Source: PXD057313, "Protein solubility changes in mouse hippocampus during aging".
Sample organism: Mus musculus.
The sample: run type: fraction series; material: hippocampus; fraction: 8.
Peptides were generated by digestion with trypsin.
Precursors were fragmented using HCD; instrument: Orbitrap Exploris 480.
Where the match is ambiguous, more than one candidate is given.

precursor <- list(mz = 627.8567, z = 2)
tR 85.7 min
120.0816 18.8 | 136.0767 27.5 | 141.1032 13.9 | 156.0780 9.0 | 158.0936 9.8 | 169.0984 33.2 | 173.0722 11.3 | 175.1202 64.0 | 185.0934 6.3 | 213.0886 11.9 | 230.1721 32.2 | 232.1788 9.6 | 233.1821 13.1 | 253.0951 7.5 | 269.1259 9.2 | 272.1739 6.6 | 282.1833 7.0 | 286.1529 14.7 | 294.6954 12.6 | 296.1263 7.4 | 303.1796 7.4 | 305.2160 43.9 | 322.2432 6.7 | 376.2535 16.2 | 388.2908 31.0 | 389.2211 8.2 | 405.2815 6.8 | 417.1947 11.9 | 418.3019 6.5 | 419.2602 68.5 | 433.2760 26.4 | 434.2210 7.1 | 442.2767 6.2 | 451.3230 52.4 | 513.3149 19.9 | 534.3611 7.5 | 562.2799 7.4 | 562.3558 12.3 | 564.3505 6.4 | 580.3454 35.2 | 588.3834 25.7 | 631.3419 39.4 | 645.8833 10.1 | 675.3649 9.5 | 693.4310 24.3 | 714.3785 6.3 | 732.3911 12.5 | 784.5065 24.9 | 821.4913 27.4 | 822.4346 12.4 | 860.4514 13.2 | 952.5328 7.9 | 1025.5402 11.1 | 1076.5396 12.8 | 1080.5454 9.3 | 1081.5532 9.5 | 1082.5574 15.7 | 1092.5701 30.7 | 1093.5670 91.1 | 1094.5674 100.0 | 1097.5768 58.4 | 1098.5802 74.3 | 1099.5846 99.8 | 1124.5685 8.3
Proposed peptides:
  [TMTpro]-QFLQMQR (secure)
Formula: C49[13C]7H92N14[15N]2O14S; Calculated monoisotopic mass: 1253.6875 Da; Matched intensity: 24%; Cleavages seen: 6 of 6; From protein: Adhesion G protein-coupled receptor B1 (Adgrb1, Q3UHD1); Organism: Mus musculus; Residues whose order the peaks leave open: none
Identified fragments: {"y(1)": 175.1202, "y(2)": 303.1796, "y(3)": 434.2210, "y(4)": 562.2799, "y(5)": 675.3649, "y(6)": 822.4346, "b(1)": 433.2760, "b(2)": 580.3454, "b(3)": 693.4310, "b(4)": 821.4913, "b(5)": 952.5328, "y(1)-NH3": 158.0936, "y(2)-NH3": 286.1529, "y(3)-NH3": 417.1947, "a(1)": 405.2815, "int(FLQ)": 389.2211, "immonium F": 120.0816, "whole tag": 305.2160}